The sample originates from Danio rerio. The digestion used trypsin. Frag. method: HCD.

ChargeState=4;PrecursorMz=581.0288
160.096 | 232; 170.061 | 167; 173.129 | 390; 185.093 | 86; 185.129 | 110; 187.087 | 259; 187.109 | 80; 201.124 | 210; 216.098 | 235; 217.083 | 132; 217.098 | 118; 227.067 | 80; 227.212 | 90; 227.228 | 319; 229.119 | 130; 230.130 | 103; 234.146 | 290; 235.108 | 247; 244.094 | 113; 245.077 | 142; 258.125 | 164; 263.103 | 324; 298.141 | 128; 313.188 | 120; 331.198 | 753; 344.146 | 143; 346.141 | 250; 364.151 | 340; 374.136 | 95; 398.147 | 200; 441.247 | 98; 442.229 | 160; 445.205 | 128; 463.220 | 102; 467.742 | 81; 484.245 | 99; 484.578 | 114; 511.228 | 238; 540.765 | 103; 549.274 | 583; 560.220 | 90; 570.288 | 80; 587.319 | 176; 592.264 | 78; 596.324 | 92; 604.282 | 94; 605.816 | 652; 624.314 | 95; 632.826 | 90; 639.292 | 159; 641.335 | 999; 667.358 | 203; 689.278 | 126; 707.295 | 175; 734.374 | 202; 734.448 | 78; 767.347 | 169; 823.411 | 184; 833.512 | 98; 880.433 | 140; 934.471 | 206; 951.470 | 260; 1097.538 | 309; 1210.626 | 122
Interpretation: FDTVEDFWALYN[-17.0265]HIQQPSK (70%)
Neutral mass: 2320.086 Da
Fragment assignments: y2+ at 234.146 | y3+ at 331.198 | y4++ at 230.130 | y5+ at 587.319 | y8+ at 934.471 | y8++ at 467.742 | y9+ at 1097.538 | y9++ at 549.274 | y10+ at 1210.626 | y10++ at 605.816 | y11++ at 641.335 | y12++ at 734.374 | b2+ at 263.103 | b3+ at 364.151 | b4+ at 463.220 | b5+ at 592.264 | b6+ at 707.295 | y3-H2O+ at 313.188 | y4-H2O+ at 441.247 | y4-NH3+ at 442.229 | y5-NH3+ at 570.288 | y9-NH3++ at 540.765 | y11-NH3++ at 632.826 | b3-H2O+ at 346.141 | b4-H2O+ at 445.205 | b6-H2O+ at 689.278 | a2+ at 235.108 | internal TV-CO at 173.129 | internal PS at 185.093 | internal AL at 185.129 | internal TV at 201.124 | internal DT at 217.083 | internal ED-H2O at 227.067 | internal VE at 229.119 | internal ED at 245.077 | internal WA at 258.125 | internal VED at 344.146 | internal YN[-17.0265]H at 398.147 | internal LYN[-17.0265]H at 511.228